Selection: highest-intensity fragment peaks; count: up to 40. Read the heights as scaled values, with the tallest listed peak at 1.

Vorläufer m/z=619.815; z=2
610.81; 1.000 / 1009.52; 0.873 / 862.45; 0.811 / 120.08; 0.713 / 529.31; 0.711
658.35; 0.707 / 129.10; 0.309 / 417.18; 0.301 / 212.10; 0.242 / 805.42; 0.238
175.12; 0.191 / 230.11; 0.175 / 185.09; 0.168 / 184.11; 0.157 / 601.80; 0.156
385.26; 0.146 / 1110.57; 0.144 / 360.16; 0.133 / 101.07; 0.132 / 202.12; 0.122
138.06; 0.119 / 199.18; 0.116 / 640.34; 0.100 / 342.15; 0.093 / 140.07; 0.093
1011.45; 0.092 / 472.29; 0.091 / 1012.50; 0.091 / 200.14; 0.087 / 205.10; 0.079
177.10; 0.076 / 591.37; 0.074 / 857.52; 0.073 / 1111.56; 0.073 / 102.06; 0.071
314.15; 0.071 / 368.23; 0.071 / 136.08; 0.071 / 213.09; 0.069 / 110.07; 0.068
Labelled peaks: 175.12 = y1 +R | 385.26 = y3 +PL | 472.29 = y4 +S | 529.31 = y5 +G | 658.35 = y6 +E | 805.42 = y7 +F | 862.45 = y8 +G | 1009.52 = y9 +F | 1110.57 = y10 +T | 230.11 = b2 +QT | 368.23 = y3-17 | 640.34 = y6-18 | 212.10 = b2-18 | 213.09 = b2-17 | 360.16 = b3-17 | 417.18 = b4-17 | 101.07 = a1 | 202.12 = a2 | 610.81 = precursor-18^2 | 177.10 = int(FG-28) | 185.09 = int(SP) | 205.10 = int(FG) | 102.06 = imm(E) | 120.08 = imm(F)
Match: QTFGFEGSPLR [very high, 99%]
Formula: C56H83N15O17
Theoretical neutral mass: 1237.6091 Da
Explained intensity: 81%
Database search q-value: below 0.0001
Protein match: GTPase Der (der, A0A8S0W3V3)
Protein positions: 424-434
Species: Acididesulfobacillus acetoxydans
Measured neutral mass: 1237.615 Da
Order not fixed by the main ion series: P9-L10

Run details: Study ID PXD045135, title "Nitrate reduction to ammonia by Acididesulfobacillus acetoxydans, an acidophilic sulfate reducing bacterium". Sample: Acididesulfobacillus acetoxydans. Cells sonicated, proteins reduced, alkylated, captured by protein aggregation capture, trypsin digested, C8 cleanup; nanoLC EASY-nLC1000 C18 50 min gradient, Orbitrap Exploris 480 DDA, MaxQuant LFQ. Peptides were generated by digestion with trypsin. Instrument = Orbitrap Exploris 480; fragmentation = HCD.